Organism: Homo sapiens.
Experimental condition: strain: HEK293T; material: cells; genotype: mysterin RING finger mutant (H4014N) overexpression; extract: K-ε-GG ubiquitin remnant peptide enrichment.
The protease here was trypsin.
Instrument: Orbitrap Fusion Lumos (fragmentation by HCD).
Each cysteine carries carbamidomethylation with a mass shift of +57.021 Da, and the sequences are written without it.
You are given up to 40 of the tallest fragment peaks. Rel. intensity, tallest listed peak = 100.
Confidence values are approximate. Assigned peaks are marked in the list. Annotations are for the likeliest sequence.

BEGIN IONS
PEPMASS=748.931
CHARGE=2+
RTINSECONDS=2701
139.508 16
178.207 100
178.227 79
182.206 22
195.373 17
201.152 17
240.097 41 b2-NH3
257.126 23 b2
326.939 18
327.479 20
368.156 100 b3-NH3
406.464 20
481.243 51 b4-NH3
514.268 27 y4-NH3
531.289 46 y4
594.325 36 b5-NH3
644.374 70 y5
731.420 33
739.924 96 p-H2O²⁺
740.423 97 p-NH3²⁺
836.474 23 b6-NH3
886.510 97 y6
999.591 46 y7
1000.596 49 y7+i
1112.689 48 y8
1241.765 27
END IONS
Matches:
1) QQQLLK[+114.0429]LQQQK	99%
Mods: a diglycine remnant of ubiquitin on K6; Calculated monoisotopic mass: 1495.8471 Da; Matched intensity: 70%; Cleavages seen: 6 of 10; Measured neutral mass: 1495.847 Da